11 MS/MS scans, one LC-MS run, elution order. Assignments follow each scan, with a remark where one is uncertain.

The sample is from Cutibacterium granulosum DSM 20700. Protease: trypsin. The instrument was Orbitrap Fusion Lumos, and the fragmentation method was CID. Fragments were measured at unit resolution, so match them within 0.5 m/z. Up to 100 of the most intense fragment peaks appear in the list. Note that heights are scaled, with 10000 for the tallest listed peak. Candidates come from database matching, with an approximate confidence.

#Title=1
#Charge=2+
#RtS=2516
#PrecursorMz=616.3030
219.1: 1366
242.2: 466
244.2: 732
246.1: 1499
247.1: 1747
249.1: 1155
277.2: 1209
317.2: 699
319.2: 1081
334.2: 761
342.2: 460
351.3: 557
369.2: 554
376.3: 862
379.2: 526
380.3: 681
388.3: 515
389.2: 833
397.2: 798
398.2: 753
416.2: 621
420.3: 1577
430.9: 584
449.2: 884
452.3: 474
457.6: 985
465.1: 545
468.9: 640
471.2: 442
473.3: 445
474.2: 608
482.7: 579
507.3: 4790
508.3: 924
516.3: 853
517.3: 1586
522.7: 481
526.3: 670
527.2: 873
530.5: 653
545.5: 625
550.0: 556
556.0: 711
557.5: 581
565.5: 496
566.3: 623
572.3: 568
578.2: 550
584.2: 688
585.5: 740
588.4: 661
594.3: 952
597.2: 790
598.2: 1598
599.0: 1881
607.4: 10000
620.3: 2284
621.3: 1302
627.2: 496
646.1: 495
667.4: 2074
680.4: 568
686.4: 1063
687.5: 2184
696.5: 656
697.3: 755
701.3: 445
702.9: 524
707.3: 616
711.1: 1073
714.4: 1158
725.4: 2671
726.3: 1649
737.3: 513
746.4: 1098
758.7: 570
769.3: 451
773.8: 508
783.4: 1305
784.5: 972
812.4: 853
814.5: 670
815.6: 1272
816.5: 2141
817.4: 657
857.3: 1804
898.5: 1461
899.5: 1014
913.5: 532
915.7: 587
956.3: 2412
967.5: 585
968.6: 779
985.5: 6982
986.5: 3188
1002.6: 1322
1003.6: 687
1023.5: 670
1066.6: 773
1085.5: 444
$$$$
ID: VFSDYLSTSGR, probability 99%
Theoretical neutral mass: 1230.5881 Da
Precursor error: +2.7 ppm
Backbone bonds with an ion: 7 of 10
Source protein: Probable endolytic peptidoglycan transglycosylase RlpA (rlpA, U1FE69)
Organism: Cutibacterium granulosum
Residues whose order the peaks leave open: V1-F2, S9-R11
Assigned peaks: 219.1 is a2 | 247.1 is b2 | 319.2 is y3 | 334.2 is b3 | 420.3 is y4 | 449.2 is b4 | 507.3 is y5 | 508.3 is y5 iso1 | 594.3 is b5-H2O | 607.4 is p-H2O++ | 620.3 is y6 | 697.3 is a6 | 707.3 is b6-H2O | 725.4 is b6 | 726.3 is b6 iso1 | 783.4 is y7 | 812.4 is b7 | 898.5 is y8 | 899.5 is y8 iso1 | 913.5 is b8 | 967.5 is y9-H2O | 985.5 is y9 | 986.5 is y9 iso1

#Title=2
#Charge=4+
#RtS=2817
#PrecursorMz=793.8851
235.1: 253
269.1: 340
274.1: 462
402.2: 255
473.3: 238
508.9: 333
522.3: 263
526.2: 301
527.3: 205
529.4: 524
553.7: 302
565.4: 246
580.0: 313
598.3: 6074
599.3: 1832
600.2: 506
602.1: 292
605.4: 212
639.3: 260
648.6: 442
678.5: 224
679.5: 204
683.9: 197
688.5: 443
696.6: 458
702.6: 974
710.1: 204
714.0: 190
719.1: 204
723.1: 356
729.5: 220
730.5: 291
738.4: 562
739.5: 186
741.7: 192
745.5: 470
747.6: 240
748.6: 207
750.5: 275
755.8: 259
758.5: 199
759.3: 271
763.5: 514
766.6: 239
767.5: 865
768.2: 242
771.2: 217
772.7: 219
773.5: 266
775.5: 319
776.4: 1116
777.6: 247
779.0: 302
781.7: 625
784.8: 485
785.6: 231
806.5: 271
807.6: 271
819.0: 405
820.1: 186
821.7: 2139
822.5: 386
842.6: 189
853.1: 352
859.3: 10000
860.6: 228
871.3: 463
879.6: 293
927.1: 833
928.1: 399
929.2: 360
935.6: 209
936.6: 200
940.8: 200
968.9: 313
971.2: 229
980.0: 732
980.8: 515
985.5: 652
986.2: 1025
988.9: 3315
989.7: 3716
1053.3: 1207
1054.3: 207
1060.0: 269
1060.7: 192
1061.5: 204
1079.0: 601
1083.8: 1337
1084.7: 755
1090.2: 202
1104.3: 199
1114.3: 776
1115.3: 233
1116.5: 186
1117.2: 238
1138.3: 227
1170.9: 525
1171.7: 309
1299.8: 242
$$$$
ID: HMVDDPHIAWPAELAIGPDGQGNSHEHIK with an M+1 precursor, probability 95%
Theoretical neutral mass: 3170.4992 Da
Backbone bonds with an ion: 4 of 28
Source protein: NADH-quinone oxidoreductase subunit D (nuoD, U1FBF2)
Organism: Cutibacterium granulosum
Residues whose order the peaks leave open: H1-M2, V3-D5, P6-W10, P11-H25, E26-K29
Assigned peaks: 269.1 is b2 | 526.2 is y4 | 598.3 is b5 | 599.3 is b5 iso1 | 702.6 is b20-H2O+++ | 927.1 is b17++ or b8-H2O | 985.5 is y19++ | 1053.3 is b20-H2O++

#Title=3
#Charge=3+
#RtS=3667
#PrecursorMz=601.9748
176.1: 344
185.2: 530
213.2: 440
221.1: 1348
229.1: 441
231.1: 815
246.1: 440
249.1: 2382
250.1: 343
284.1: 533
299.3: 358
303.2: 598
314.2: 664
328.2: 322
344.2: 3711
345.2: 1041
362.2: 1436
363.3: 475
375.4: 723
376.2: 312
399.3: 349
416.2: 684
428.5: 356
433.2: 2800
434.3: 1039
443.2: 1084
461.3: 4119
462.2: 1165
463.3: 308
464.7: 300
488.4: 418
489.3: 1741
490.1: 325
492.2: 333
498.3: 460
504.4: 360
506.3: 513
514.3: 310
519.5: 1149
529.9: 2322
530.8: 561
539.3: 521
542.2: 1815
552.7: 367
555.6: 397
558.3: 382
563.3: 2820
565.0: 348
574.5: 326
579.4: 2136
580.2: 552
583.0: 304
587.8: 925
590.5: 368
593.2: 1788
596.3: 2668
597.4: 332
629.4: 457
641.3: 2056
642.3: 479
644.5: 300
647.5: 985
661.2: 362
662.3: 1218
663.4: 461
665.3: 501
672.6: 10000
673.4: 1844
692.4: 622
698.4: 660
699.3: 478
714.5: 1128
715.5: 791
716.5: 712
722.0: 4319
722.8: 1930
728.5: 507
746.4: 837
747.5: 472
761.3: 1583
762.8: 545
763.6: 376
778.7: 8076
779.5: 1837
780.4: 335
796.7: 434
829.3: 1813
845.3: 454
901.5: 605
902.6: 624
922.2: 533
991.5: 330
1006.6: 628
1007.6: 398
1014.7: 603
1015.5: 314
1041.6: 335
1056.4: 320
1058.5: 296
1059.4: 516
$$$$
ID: FTLVWVPEYHNN[+0.9840]GVK, probability 70% or FTLVWVPEYHN[+0.9840]NGVK, probability 25%
Localization is not certain.
Source protein: Glycosyltransferase, group 1 family protein (H641_03727, U1GGB8)
Organism: Cutibacterium granulosum
Assigned peaks, taking the likeliest candidate: 221.1 is a2 | 231.1 is b2-H2O or b4++ | 246.1 is y2 | 249.1 is b2 | 303.2 is y3 | 344.2 is b3-H2O | 362.2 is b3 | 363.3 is b3 iso1 | 433.2 is a4 | 443.2 is b4-H2O | 461.3 is b4 | 462.2 is b4 iso1 | 519.5 is y13+++ | 529.9 is y9++ | 579.4 is y10++ | 596.3 is p-H2O+++ | 647.5 is b5 | 672.6 is y11++ | 722.0 is y12++ | 746.4 is b6 | 747.5 is b6 iso1 | 778.7 is y13++ | 829.3 is b14++ or y14++ | 1058.5 is y9

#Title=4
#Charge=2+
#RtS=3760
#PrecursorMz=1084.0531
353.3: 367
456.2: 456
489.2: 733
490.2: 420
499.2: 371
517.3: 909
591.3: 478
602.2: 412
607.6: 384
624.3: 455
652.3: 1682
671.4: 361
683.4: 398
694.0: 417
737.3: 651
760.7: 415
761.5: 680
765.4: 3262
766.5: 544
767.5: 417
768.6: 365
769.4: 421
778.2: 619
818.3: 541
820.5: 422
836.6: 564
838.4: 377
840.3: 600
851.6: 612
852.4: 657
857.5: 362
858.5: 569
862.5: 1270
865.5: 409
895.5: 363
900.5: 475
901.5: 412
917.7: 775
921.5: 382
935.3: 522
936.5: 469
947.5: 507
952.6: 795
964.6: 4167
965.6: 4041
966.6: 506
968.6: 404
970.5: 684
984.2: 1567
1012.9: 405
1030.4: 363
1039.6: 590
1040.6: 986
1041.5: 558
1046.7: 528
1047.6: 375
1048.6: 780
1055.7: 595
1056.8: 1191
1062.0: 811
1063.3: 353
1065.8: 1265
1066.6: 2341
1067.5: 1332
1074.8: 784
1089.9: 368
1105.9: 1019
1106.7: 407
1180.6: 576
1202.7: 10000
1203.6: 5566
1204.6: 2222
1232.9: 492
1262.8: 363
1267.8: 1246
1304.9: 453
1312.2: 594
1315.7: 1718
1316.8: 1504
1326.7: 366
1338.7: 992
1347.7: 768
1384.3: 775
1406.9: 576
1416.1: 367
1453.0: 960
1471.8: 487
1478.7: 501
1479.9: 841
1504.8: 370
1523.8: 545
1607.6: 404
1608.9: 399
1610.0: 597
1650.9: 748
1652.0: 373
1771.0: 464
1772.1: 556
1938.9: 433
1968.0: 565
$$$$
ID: unidentified

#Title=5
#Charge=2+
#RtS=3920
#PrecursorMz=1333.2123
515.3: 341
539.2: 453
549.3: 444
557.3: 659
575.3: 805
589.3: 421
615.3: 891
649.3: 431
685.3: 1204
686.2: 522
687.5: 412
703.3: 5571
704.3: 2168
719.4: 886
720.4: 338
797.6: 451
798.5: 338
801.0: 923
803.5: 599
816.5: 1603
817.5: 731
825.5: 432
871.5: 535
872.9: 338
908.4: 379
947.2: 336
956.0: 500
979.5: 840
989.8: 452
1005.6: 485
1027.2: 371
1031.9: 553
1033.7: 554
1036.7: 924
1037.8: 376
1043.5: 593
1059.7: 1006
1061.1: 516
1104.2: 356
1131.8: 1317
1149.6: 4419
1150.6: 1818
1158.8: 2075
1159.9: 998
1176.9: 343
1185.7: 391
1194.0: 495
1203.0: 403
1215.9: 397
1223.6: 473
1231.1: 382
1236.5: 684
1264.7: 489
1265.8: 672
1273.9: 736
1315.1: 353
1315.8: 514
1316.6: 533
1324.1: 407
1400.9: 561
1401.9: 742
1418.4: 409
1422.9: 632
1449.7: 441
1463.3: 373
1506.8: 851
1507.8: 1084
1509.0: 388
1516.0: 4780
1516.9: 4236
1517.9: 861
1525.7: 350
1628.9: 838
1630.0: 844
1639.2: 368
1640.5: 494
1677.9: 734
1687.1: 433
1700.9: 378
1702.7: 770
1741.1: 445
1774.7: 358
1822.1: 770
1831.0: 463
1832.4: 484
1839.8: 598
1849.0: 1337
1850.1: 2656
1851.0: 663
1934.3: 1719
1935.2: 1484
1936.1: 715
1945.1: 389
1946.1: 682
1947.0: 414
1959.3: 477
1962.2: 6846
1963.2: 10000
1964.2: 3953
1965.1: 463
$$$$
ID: VIVFRPIYAVGGQDLGYLPGSEGEK with an M+1 precursor, probability 99%
Theoretical neutral mass: 2663.3959 Da
Backbone bonds with an ion: 12 of 24
Residues whose order the peaks leave open: V1-R5, P6-I7, Y8-A9, G12-Q13, P19-G20, S21-K25
Assigned peaks: 549.3 is y5 | 589.3 is y6-NH3 | 615.3 is b5 | 685.3 is y7-H2O | 686.2 is y7-H2O iso1 | 703.3 is y7 | 704.3 is y7 iso1 | 797.6 is a7 | 803.5 is y16++ | 816.5 is y8 | 817.5 is y8 iso1 | 825.5 is b7 | 979.5 is y9 | 1036.7 is y10 | 1037.8 is y10 iso1 | 1059.7 is b9 | 1149.6 is y11 | 1150.6 is y11 iso1 | 1158.8 is b10 | 1159.9 is b10 iso1 | 1215.9 is b11 | 1264.7 is y12 | 1400.9 is b13 | 1449.7 is y14 | 1506.8 is y15 | 1516.0 is b14 | 1516.9 is b14 iso1 | 1628.9 is b15 | 1630.0 is b15 iso1 | 1831.0 is b17-H2O | 1849.0 is b17 | 1945.1 is b18-NH3 | 1962.2 is b18 | 1963.2 is b18 iso1

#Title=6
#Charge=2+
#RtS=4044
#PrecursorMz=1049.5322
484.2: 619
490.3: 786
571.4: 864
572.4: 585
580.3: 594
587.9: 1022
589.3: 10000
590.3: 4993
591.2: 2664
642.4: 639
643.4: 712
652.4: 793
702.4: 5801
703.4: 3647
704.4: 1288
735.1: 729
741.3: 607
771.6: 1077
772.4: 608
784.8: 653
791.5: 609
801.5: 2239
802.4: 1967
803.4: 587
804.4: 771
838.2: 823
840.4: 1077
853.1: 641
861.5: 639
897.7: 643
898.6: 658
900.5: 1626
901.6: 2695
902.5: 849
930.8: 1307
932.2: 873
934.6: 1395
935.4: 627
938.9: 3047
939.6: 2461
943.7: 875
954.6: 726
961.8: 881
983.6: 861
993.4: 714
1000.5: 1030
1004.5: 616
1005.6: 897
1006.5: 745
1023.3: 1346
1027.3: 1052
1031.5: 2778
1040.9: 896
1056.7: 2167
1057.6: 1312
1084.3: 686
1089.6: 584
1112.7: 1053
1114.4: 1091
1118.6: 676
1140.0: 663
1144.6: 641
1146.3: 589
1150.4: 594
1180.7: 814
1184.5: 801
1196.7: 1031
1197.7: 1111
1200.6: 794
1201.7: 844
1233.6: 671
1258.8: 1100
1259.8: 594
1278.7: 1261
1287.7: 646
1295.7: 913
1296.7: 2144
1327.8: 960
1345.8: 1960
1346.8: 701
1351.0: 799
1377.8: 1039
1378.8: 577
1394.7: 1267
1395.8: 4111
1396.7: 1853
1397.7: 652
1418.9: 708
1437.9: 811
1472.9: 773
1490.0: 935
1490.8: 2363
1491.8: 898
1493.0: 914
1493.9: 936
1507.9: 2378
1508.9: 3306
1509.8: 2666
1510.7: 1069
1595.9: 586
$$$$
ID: LAADSFFSGGSGVVVLPC[+57.0215]GAGK with an M+2 precursor, probability 90%
Theoretical neutral mass: 2095.0408 Da
Backbone bonds with an ion: 7 of 21
Residues whose order the peaks leave open: L1-F6, F7-G9, G10-S11, G12-V13, P17-K22
Assigned peaks: 571.4 is y6-H2O | 589.3 is y6 | 590.3 is y6 iso1 | 702.4 is y7 | 801.5 is y8 | 900.5 is y9 | 1056.7 is y11 | 1057.6 is y11 iso1 | 1196.7 is b13 | 1200.6 is y13 | 1295.7 is b14 | 1394.7 is b15 | 1491.8 is y16 | 1493.0 is y16 iso1 | 1507.9 is b16

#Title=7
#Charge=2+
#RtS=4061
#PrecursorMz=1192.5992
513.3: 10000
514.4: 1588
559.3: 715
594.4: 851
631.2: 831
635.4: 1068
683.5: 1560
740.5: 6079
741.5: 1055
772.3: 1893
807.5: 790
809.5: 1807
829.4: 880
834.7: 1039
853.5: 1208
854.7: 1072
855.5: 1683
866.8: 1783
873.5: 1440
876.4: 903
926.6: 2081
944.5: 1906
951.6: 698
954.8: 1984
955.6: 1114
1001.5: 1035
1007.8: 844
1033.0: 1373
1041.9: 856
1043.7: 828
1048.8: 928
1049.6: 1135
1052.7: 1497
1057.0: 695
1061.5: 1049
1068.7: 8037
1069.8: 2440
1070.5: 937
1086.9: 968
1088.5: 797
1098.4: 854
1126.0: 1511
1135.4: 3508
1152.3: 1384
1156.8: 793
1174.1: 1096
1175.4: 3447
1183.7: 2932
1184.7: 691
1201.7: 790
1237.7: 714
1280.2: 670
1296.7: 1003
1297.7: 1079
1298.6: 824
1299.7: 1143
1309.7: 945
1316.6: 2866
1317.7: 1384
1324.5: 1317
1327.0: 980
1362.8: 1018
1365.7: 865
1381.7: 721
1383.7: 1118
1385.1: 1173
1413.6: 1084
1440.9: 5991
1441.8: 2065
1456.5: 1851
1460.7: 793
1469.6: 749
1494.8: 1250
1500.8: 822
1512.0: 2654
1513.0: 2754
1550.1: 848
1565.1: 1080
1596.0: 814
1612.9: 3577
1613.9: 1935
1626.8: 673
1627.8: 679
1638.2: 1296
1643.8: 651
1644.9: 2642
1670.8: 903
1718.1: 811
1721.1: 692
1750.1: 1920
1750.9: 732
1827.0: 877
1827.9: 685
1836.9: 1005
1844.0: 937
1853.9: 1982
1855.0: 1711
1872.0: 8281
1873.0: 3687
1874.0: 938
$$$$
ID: N[+0.9840]GFSLDHTAGSLDNTLGGIPLQR, probability 90%
Theoretical neutral mass: 2383.1768 Da
Precursor error: +3.0 ppm
Backbone bonds with an ion: 14 of 22
Source protein: Acetyltransferase, GNAT family protein (H641_01111, U1GJJ9)
Organism: Cutibacterium granulosum
Residues whose order the peaks leave open: G2-D6, G18-I19, P20-R23
Assigned peaks: 513.3 is y4 | 514.4 is y4 iso1 | 635.4 is b6 | 683.5 is y6 | 740.5 is y7 | 741.5 is y7 iso1 | 772.3 is b7 | 853.5 is y8 | 855.5 is b8-H2O | 873.5 is b8 | 944.5 is b9 | 954.8 is y9 | 955.6 is y9 iso1 | 1001.5 is b10 | 1068.7 is y10 | 1069.8 is y10 iso1 | 1070.5 is b11-H2O | 1088.5 is b11 | 1135.4 is y22++ | 1201.7 is b12 | 1296.7 is y12 | 1299.7 is b13-NH3 | 1316.6 is b13 | 1317.7 is b13 iso1 | 1383.7 is y13 | 1413.6 is b14-NH3 | 1440.9 is y14 | 1441.8 is y14 iso1 | 1494.8 is y15-NH3 | 1512.0 is y15 | 1513.0 is y15 iso1 | 1612.9 is y16 | 1613.9 is y16 iso1 | 1626.8 is b16-H2O | 1644.9 is b16 | 1750.1 is y17 | 1750.9 is y17 iso1 | 1853.9 is b19-H2O | 1855.0 is b19-H2O iso1 | 1872.0 is b19 | 1873.0 is b19 iso1

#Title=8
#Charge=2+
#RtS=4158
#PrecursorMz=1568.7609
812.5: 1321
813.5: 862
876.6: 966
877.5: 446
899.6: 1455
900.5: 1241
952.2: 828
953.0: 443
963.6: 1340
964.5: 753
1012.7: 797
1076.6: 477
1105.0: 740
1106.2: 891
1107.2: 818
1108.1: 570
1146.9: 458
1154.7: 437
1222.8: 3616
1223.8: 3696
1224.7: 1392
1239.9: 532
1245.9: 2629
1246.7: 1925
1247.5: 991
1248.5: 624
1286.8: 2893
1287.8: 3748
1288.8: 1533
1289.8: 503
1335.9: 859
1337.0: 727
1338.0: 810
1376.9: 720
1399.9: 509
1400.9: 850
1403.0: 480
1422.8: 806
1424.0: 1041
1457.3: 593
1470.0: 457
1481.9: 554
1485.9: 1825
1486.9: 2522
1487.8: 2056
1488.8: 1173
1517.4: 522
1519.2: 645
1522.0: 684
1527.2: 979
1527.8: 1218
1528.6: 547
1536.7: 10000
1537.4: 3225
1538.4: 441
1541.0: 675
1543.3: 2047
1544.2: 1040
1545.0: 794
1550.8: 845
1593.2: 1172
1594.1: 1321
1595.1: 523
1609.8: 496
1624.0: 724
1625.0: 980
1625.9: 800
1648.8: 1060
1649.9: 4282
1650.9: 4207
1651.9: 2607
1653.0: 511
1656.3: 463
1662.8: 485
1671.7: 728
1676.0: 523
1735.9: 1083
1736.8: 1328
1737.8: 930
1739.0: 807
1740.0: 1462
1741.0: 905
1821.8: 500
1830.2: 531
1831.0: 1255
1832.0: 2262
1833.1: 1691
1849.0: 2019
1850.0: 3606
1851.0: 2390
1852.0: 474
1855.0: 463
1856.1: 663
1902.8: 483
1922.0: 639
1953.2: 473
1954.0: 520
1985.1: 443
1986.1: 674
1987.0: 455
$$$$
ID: GVTSIAYETVEMDDHSLPLLSPM[+15.9949]SEIAGR with an M+2 precursor, probability 85%
Theoretical neutral mass: 3133.4948 Da
Backbone bonds with an ion: 8 of 28
Source protein: Alanine dehydrogenase (H641_02918, U1F0M3)
Organism: Cutibacterium granulosum
Residues whose order the peaks leave open: G1-E11, M12-D14, P18-L19, P22-R29
Assigned peaks: 812.5 is y15++ | 876.6 is y8 | 877.5 is y8 iso1 | 963.6 is y9 | 964.5 is y9 iso1 | 1076.6 is y10 | 1286.8 is y12 | 1399.9 is y13 | 1470.0 is y14-NH3 | 1486.9 is y14 | 1487.8 is y14 iso1 | 1624.0 is y15 | 1648.8 is b15 | 1735.9 is b16 | 1736.8 is b16 iso1 | 1831.0 is b17-H2O | 1849.0 is b17 | 1985.1 is y18

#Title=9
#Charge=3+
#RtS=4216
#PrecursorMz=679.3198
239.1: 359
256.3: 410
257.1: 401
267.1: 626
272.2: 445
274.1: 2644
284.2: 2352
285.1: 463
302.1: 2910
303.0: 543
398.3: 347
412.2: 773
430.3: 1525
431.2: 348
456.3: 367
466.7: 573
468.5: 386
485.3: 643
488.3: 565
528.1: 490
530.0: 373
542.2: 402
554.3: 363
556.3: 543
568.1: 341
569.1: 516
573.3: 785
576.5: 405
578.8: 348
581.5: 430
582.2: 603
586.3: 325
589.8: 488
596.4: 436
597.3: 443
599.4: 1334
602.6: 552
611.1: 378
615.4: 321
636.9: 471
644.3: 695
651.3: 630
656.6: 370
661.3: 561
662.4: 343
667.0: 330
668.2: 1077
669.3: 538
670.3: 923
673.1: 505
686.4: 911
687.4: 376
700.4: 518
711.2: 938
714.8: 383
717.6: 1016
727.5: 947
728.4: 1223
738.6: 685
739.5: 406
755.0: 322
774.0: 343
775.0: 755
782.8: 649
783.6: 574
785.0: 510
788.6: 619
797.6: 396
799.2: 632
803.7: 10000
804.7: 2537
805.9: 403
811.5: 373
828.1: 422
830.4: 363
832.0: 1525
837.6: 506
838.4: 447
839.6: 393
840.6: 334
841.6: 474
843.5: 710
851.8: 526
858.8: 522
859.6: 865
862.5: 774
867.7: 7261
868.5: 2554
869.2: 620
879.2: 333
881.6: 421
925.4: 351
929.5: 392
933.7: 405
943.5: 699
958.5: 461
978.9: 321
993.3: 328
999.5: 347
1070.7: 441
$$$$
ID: DWQGDVMELVAGEGMNKR with an M+1 precursor, probability 70%
Assigned peaks: 274.1 is a2 | 284.2 is b2-H2O | 302.1 is b2 | 430.3 is b3 | 431.2 is b3 iso1 | 668.2 is y12++ | 717.6 is y13++ | 803.7 is y15++ | 862.5 is y8 | 867.7 is y16++

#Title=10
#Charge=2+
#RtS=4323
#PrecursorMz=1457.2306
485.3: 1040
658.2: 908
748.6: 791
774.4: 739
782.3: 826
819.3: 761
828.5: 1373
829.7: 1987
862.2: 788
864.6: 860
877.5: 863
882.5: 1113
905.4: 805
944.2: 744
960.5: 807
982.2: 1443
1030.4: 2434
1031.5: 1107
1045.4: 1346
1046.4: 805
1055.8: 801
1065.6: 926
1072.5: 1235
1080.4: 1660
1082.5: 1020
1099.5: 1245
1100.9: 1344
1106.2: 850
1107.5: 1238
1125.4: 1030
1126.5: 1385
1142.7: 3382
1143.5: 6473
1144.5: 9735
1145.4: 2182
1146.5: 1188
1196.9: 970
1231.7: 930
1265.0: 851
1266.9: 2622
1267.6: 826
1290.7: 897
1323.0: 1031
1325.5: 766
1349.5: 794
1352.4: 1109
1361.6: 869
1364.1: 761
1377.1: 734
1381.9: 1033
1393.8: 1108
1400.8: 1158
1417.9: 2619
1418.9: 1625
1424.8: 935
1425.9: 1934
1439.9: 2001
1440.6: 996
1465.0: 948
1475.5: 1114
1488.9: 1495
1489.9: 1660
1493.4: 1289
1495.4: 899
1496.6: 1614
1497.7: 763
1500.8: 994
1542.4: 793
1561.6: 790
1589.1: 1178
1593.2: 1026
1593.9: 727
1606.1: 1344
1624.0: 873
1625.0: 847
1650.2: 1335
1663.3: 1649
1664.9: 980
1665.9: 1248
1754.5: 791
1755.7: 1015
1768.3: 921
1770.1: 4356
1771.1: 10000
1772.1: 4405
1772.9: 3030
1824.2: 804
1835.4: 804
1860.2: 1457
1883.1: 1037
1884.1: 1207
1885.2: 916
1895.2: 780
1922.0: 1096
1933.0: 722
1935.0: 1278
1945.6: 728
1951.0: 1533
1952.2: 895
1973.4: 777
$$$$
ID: TTC[+57.0215]GTDAWHLPLAAGPIAVVYN[+0.9840]VDGVSK, probability 65%
Assigned peaks: 748.6 is b14++ | 882.5 is y8 | 1030.4 is b9 | 1031.5 is b9 iso1 | 1080.4 is y10 | 1125.4 is b10-H2O | 1143.5 is b10 | 1325.5 is a12 | 1361.6 is y13 | 1400.8 is y14-H2O | 1424.8 is b13 | 1489.9 is y15 | 1771.1 is y18 | 1772.1 is y18 iso1 | 1933.0 is b19

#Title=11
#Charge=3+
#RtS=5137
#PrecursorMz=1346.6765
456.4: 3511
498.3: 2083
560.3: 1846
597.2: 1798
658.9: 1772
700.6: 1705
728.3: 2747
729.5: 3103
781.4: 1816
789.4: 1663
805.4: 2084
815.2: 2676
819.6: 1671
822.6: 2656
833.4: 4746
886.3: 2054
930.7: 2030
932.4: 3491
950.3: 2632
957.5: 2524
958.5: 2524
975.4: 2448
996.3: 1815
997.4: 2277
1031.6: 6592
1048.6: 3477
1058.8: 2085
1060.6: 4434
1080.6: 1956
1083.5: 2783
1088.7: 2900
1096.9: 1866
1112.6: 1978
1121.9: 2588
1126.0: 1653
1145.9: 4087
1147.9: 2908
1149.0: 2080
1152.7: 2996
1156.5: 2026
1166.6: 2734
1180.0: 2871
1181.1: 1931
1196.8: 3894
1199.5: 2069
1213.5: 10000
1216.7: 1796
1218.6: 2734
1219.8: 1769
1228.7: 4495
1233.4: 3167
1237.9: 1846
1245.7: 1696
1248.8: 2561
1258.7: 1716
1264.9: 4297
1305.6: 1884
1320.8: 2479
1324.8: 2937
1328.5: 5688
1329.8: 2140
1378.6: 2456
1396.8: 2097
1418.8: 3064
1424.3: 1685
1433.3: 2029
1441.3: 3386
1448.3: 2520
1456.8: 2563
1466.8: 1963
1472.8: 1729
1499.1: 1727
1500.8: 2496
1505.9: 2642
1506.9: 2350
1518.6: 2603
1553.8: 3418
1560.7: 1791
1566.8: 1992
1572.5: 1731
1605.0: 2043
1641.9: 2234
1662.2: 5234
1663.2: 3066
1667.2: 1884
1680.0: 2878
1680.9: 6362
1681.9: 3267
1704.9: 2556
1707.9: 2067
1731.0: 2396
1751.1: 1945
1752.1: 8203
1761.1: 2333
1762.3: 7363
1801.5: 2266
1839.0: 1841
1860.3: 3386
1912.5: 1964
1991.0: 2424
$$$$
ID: LGYAAAGLDLLMHGIGWLQPGEGAHQRGFDGSTADAARR with an M+2 precursor, probability 50%
Assigned peaks: 1031.6 is y29+++ | 1166.6 is y11 | 1196.8 is b24++ | 1264.9 is b25++ | 1424.3 is y27++ | 1553.8 is b16 | 1566.8 is b30++